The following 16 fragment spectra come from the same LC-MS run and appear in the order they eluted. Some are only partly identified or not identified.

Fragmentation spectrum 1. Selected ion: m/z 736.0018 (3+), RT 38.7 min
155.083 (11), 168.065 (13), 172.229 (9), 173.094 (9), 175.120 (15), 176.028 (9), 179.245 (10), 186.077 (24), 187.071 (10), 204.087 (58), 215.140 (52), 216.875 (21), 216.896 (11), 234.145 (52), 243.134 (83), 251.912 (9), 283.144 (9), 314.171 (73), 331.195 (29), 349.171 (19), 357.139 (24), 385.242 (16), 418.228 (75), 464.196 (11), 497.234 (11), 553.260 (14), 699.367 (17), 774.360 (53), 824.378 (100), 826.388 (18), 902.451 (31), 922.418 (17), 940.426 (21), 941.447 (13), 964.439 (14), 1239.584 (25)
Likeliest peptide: LEAVSHTSDM[Oxidation]HRGYADSPSK isolated at M+2
Match probability: 75%
Also possible: LEAVSHTSDMH[Oxidation]RGYADSPSK isolated at M+2 - 5%; something else - 20%
Observed mass: 2204.984 Da (M+2 peak)
Peak assignments under the best match: {"187.071": "AD internal", "215.140": "a2", "234.145": "y2", "243.134": "b2", "314.171": "b3", "331.195": "y3", "418.228": "y4", "824.378": "y8", "922.418": "b9-18"}

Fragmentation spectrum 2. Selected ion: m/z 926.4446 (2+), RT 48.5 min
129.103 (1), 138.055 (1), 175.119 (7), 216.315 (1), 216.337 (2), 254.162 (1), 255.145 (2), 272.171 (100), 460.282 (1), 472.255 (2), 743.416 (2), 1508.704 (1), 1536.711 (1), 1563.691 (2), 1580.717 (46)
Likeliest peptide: ERSSSASSPEM[Oxidation]KDGLPR isolated at M+2
Match probability: 55%
Also possible: FSTVAGESGSADTVRDPR - 15%; something else - 30%
Observed mass: 1850.875 Da (M+2 peak)
Peak assignments under the best match: {"175.119": "y1", "254.162": "y2-18", "255.145": "y2-17", "272.171": "y2"}

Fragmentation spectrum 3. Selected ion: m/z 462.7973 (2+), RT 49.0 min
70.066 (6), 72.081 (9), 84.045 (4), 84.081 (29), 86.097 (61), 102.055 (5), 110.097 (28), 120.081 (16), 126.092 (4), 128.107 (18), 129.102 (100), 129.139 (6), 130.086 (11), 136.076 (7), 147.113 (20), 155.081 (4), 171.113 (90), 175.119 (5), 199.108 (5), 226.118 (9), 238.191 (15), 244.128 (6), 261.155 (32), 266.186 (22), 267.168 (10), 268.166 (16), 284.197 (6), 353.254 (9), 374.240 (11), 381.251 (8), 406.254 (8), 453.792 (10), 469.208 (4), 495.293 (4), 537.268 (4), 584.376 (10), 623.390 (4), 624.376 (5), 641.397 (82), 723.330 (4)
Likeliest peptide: LK[Acetyl]GPLLNK
Match probability: 75%
Also possible: [Acetyl]-LKGPLLNK - 10%
Observed mass: 923.580 Da
Peak assignments under the best match: {"70.066": "imm(P)", "84.081": "imm(K-17)", "86.097": "imm(L/I)", "126.092": "imm(K(ac)-17)", "129.102": "y1-18", "130.086": "y1-17", "147.113": "y1", "155.081": "GP internal", "244.128": "y2-17", "261.155": "y2", "266.186": "b2-18", "267.168": "b2-17", "268.166": "GPL internal", "284.197": "b2", "374.240": "y3", "381.251": "GPLL internal", "406.254": "y7^2+", "453.792": "p-18^2+", "584.376": "y5", "624.376": "y6-17", "641.397": "y6"}

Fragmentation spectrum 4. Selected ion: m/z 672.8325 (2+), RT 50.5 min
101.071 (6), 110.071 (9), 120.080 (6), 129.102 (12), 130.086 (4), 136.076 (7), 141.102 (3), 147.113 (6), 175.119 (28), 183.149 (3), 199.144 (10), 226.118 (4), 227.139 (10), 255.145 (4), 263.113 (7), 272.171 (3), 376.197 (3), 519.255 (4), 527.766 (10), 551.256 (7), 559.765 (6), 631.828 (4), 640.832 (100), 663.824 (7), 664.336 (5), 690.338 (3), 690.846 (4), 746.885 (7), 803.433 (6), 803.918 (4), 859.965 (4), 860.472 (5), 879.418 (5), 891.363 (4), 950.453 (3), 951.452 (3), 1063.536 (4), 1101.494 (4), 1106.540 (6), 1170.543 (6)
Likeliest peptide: [Delta:H(2)C(2)]-LSPLGEEM[Oxidation]RDR
Match probability: 35%
Also possible: something else - 65%
Observed mass: 1343.650 Da
Peak assignments: {"175.119": "y1", "199.144": "a2", "227.139": "b2", "519.255": "b9-18^2+", "527.766": "y9-64^2+", "551.256": "y9-17^2+", "559.765": "y9^2+", "640.832": "p-64^2+", "663.824": "p-18^2+", "891.363": "y7-17", "1101.494": "y9-17", "1170.543": "b10"}

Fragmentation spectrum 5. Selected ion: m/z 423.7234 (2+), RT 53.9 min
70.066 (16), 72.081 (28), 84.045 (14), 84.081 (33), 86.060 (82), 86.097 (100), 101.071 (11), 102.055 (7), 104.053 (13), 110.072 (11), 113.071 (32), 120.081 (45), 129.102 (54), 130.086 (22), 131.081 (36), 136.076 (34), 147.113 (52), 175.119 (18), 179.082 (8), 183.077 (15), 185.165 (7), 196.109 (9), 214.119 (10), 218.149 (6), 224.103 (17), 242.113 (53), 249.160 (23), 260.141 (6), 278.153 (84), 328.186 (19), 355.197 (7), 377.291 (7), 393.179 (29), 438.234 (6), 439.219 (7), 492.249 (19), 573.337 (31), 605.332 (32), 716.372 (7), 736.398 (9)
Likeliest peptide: [Acetyl]-AQLVDMK
Match probability: 90%
Formula: C36H63N9O12S; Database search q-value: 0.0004; Observed mass: 845.432 Da
Peak assignments: {"72.081": "imm(V)", "84.045": "imm(Q-17)", "84.081": "imm(K-17)", "86.060": "a1", "86.097": "imm(L/I)", "101.071": "imm(Q)", "104.053": "imm(M)", "129.102": "y1-18", "130.086": "y1-17", "147.113": "y1", "214.119": "a2", "224.103": "b2-18", "242.113": "b2", "260.141": "y2-18", "278.153": "y2", "328.186": "LVD internal", "355.197": "b3", "393.179": "y3", "492.249": "y4", "605.332": "y5"}

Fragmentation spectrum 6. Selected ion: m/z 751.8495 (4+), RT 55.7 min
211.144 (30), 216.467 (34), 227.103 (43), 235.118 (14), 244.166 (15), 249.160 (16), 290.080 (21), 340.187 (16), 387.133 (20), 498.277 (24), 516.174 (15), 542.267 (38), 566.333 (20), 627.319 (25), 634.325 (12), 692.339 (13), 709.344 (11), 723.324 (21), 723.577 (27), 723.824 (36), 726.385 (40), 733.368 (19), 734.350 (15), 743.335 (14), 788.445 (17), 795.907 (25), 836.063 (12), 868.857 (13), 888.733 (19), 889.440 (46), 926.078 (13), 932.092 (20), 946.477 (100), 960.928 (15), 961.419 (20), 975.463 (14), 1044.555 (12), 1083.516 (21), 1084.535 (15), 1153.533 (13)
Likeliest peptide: LPEC[Carbamidomethyl]EADDGC[Carbamidomethyl]PK[Acetyl]PPEIAHGYVEHSVR
Match probability: 30%
Also possible: something else - 70%
Observed mass: 3003.369 Da
Peak assignments: {"211.144": "b2", "227.103": "PE internal", "290.080": "EC[Carbamidomethyl] internal", "340.187": "b3", "387.133": "PEC[Carbamidomethyl] internal", "498.277": "y4", "516.174": "PEC[Carbamidomethyl]E internal", "542.267": "y9^2+", "627.319": "y5", "634.325": "y11^2+", "692.339": "y18^3+", "726.385": "y6", "795.907": "y14^2+", "889.440": "y7", "932.092": "y24^3+", "946.477": "y8", "961.419": "b17^2+", "1083.516": "y9"}

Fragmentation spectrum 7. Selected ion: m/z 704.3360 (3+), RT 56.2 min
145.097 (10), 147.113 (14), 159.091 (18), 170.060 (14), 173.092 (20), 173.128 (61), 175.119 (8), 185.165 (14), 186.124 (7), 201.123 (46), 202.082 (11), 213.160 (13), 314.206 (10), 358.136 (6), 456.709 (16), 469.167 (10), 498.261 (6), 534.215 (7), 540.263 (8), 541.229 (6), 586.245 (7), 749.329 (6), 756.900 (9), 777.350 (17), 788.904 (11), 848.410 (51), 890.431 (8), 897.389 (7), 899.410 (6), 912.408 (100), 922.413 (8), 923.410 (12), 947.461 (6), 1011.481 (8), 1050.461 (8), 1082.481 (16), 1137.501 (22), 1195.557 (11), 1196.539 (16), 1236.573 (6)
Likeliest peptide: SLLSNVEGDNAVPM[Oxidation]QHNNR
Match probability: 85%
Also possible: something else - 15%
Formula: C85H139N29O32S; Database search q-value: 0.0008; Observed mass: 2109.986 Da
Peak assignments: {"173.128": "a2", "175.119": "y1", "201.123": "b2", "202.082": "SN internal", "314.206": "b3", "358.136": "GDNA internal", "456.709": "y7^2+", "498.261": "b5-17", "540.263": "y4", "749.329": "y13^2+", "848.410": "y7-64", "912.408": "y7", "1011.481": "y8"}

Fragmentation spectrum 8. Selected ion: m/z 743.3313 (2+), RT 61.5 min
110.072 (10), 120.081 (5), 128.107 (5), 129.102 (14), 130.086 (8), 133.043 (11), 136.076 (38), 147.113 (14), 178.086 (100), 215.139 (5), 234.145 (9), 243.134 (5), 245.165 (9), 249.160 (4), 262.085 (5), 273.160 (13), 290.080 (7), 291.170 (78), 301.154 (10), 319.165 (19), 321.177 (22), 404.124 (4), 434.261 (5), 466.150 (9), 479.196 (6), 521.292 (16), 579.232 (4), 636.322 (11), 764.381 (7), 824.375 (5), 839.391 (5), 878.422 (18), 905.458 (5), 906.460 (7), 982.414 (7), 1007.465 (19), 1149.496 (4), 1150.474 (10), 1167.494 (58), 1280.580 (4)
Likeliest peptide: [Acetyl]-YIC[Carbamidomethyl]ENQDSISSK
Match probability: 70%
Also possible: something else - 30%
Observed mass: 1484.648 Da
Peak assignments: {"129.102": "y1-18", "130.086": "y1-17", "133.043": "imm(C(cam))", "136.076": "imm(Y)", "147.113": "y1", "178.086": "a1", "234.145": "y2", "262.085": "C[Carbamidomethyl]E-28 internal", "290.080": "C[Carbamidomethyl]E internal", "291.170": "a2", "301.154": "b2-18", "319.165": "b2", "321.177": "y3", "404.124": "C[Carbamidomethyl]EN internal", "434.261": "y4", "479.196": "b3", "521.292": "y5", "636.322": "y6", "764.381": "y7", "878.422": "y8", "1007.465": "y9", "1150.474": "y10-17", "1167.494": "y10", "1280.580": "y11"}

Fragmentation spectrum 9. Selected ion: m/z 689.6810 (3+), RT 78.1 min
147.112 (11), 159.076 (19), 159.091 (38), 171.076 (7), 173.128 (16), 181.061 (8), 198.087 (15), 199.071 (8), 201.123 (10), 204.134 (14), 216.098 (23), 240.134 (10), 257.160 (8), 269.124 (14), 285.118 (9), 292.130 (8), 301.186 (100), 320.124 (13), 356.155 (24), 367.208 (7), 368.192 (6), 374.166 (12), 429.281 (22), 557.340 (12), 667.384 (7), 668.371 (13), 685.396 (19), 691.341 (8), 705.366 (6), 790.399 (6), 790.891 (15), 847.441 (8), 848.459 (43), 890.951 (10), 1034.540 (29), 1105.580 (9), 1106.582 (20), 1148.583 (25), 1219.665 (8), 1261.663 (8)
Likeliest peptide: ASQSIS[Dehydrated]SYLNWYQQKPGK
Match probability: 45%
Also possible: ASQSISS[Dehydrated]YLNWYQQKPGK - 45%
Observed mass: 2066.021 Da
Peak assignments under the best match: {"147.112": "y1", "159.076": "b2", "159.091": "imm(W)", "173.128": "SI-28 internal", "198.087": "SQ-18 internal", "201.123": "SI internal", "204.134": "y2", "216.098": "SQ internal", "257.160": "QK internal", "269.124": "b3-18", "292.130": "YQ internal", "301.186": "y3", "320.124": "S[Dehydrated]SY internal", "356.155": "b4-18", "374.166": "b4", "429.281": "y4", "557.340": "y5", "668.371": "y6-17", "685.396": "y6", "790.891": "y13^2+", "847.441": "y14^2+", "848.459": "y7", "890.951": "y15^2+", "1034.540": "y8", "1148.583": "y9", "1261.663": "y10"}

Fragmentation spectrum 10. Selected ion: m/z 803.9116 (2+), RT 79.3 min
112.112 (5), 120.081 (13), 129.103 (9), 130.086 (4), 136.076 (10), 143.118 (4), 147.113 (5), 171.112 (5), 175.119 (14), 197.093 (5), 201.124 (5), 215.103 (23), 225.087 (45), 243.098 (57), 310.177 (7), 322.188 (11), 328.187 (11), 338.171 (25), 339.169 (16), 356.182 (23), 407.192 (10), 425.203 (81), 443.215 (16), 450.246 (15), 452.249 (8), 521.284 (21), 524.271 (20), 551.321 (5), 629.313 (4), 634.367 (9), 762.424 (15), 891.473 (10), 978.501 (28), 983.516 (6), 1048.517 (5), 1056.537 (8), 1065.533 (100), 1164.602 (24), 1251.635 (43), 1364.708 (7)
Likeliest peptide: [Delta:H(2)C(2)]-ESISVSSEQLAQFR
Match probability: 90%
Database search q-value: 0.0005; Observed mass: 1605.809 Da
Peak assignments: {"120.081": "imm(F)", "175.119": "y1", "201.124": "SI internal", "215.103": "a2", "225.087": "b2-18", "243.098": "b2", "322.188": "y2", "328.187": "a3", "338.171": "b3-18", "356.182": "b3", "425.203": "b4-18", "443.215": "b4", "450.246": "y3", "521.284": "y4", "524.271": "b5-18", "629.313": "b6", "634.367": "y5", "762.424": "y6", "891.473": "y7", "978.501": "y8", "1048.517": "y9-17", "1065.533": "y9", "1164.602": "y10", "1251.635": "y11", "1364.708": "y12"}

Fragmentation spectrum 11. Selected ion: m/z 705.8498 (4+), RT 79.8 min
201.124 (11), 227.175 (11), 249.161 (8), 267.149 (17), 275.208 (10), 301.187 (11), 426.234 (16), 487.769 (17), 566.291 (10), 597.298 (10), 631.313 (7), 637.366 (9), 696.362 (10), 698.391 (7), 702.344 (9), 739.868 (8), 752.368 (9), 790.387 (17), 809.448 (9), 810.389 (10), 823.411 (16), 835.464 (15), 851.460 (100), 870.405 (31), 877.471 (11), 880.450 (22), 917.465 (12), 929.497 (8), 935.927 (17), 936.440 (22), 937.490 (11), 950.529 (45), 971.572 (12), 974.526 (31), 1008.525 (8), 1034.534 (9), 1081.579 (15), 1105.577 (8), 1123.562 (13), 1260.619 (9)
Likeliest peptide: [Acetyl]-LVRPEVDVMC[Carbamidomethyl]TAFHDNEETFLKK
Match probability: 30%
Also possible: something else - 70%
Observed mass: 2819.370 Da
Peak assignments: {"227.175": "a2", "275.208": "y2", "426.234": "b7^2+", "637.366": "b5", "739.868": "y12^2+", "790.387": "y13^2+", "851.460": "b7", "870.405": "y14^2+", "877.471": "y7-17", "935.927": "y15^2+", "950.529": "b8", "1081.579": "b9", "1123.562": "y9", "1260.619": "y10"}

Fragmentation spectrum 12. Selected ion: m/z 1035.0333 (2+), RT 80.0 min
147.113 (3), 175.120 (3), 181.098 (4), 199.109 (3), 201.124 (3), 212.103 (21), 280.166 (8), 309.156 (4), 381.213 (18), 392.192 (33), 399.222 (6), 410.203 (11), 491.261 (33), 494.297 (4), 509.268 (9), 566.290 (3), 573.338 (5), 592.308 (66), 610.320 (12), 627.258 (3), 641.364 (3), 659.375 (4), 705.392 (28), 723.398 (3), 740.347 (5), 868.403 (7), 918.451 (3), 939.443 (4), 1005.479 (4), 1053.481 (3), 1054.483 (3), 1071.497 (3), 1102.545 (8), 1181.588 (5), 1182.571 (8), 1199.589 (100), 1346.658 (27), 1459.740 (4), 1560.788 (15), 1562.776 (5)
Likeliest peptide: [Delta:H(2)C(2)]-ANPTVTLFPPSSEELQANK
Match probability: 90%
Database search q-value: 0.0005; Observed mass: 2068.052 Da
Peak assignments: {"147.113": "y1", "181.098": "PT-18 internal", "199.109": "PT internal", "201.124": "TV internal", "212.103": "b2", "309.156": "b3", "392.192": "b4-18", "399.222": "PTVT internal", "410.203": "b4", "491.261": "b5-18", "509.268": "b5", "573.338": "y5", "592.308": "b6-18", "610.320": "b6", "627.258": "PPSSEE internal", "659.375": "PTVTLF internal", "705.392": "b7-18", "723.398": "b7", "918.451": "y8", "1005.479": "y9", "1102.545": "y10", "1181.588": "y11-18", "1182.571": "y11-17", "1199.589": "y11", "1346.658": "y12", "1459.740": "y13", "1560.788": "y14"}

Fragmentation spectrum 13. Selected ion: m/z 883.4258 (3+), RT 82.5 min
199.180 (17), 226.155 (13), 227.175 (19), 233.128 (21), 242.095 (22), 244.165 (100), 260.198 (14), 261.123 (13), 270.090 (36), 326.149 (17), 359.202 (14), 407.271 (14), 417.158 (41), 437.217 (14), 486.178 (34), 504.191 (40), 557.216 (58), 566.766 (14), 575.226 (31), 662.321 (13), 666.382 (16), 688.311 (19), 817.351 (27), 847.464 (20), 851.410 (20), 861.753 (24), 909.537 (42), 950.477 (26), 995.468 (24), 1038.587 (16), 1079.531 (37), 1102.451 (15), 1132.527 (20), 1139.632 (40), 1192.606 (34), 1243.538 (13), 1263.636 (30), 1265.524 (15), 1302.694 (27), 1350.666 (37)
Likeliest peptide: LVRPEVD[Dehydrated]VM[Oxidation]C[Carbamidomethyl]TAFHDNEETFLK
Match probability: 15%
Also possible: LVRPEVDVM[Oxidation]C[Carbamidomethyl]T[Dehydrated]AFHDNEETFLK - 15%; LVRPE[Dehydrated]VDVM[Oxidation]C[Carbamidomethyl]TAFHDNEETFLK - 10%; something else - 60%
Observed mass: 2647.256 Da
Peak assignments under the best match: {"260.198": "y2", "407.271": "y3", "566.766": "y9^2+", "995.468": "y8", "1132.527": "y9"}

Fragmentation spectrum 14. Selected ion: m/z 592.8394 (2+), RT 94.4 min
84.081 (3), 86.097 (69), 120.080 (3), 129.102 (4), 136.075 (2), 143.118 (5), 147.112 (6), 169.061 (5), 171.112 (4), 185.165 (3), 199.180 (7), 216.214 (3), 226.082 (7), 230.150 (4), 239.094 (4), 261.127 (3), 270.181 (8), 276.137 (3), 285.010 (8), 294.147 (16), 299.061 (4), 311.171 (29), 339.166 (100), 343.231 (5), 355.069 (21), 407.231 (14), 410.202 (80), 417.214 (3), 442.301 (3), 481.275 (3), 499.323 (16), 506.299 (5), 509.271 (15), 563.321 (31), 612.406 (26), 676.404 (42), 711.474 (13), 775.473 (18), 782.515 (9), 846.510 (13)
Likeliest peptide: AD[Dehydrated]GLAVIGVLM[Oxidation]K
Match probability: 90%
Formula: C53H93N13O15S; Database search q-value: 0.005; Observed mass: 1183.664 Da
Peak assignments: {"84.081": "imm(K-17)", "86.097": "imm(L/I)", "129.102": "y1-18", "143.118": "GL-28 internal", "147.112": "y1", "169.061": "b2", "171.112": "GL internal", "226.082": "b3", "230.150": "y2-64", "261.127": "LM[Oxidation] internal", "270.181": "VIG internal", "276.137": "y2-18", "294.147": "y2", "311.171": "a4", "339.166": "b4", "343.231": "y3-64", "407.231": "y3", "410.202": "b5", "417.214": "GVLM[Oxidation] internal", "442.301": "y4-64", "481.275": "a6", "499.323": "y5-64", "506.299": "y4", "509.271": "b6", "563.321": "y5", "612.406": "y6-64", "676.404": "y6", "711.474": "y7-64", "775.473": "y7", "782.515": "y8-64", "846.510": "y8"}

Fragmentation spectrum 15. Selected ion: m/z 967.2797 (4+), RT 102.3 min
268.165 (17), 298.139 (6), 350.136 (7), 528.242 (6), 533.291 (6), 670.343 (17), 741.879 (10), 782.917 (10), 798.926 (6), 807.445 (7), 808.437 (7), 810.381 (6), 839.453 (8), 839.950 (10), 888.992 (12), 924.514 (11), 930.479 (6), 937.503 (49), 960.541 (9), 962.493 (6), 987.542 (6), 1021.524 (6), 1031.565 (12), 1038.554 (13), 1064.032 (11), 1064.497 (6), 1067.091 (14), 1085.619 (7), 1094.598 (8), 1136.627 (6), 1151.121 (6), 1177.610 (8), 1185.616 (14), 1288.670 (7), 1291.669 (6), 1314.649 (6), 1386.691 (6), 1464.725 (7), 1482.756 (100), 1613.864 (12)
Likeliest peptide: [Acetyl]-VDPVNFKLLSHC[Carbamidomethyl]LLVTLAAHLPAEFTPAVHASLDK
Match probability: 15%
Also possible: VDPVNFK[Acetyl]LLSHC[Carbamidomethyl]LLVTLAAHLPAEFTPAVHASLDK - 10%; something else - 75%
Observed mass: 3865.090 Da
Peak assignments under the best match: {"268.165": "PAV internal", "298.139": "PAE internal", "533.291": "y5", "670.343": "y6", "741.879": "y14^2+", "839.950": "b14^2+", "937.503": "y9", "987.542": "b17-18^2+", "1021.524": "y10-17", "1038.554": "y10", "1094.598": "y21^2+", "1151.121": "y22^2+", "1185.616": "y11", "1314.649": "y12", "1464.725": "y14-18", "1482.756": "y14"}

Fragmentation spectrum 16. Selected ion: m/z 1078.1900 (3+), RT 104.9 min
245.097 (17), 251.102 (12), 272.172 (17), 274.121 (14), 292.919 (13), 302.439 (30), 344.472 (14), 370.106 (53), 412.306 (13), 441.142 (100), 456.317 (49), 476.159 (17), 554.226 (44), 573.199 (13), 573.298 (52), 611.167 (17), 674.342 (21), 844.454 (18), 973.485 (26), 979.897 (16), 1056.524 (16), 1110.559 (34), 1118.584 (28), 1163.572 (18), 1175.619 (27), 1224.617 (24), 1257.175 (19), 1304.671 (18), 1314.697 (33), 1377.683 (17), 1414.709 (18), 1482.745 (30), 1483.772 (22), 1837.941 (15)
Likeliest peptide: M[Oxidation]PC[Carbamidomethyl]AEDYLSVVLNQLC[Carbamidomethyl]VLHEK[Carbamyl]TPVSDR
Match probability: 30%
Also possible: something else - 70%
Observed mass: 3231.548 Da
Peak assignments: {"245.097": "b2", "476.159": "b4", "573.298": "y5", "674.342": "y6", "1110.559": "y19-17^2+", "1175.619": "y20^2+", "1224.617": "y10", "1257.175": "y21^2+", "1314.697": "y22^2+", "1414.709": "y24^2+"}

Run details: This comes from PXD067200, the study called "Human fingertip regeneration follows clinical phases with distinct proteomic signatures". Sampled organism(s): Homo sapiens. Sample conditions: material: wound fluid; clinical group: fingertip amputation wound; treatment: silicone finger cap. The sample was digested using trypsin. Tandem mass spectra were obtained on Q Exactive HF.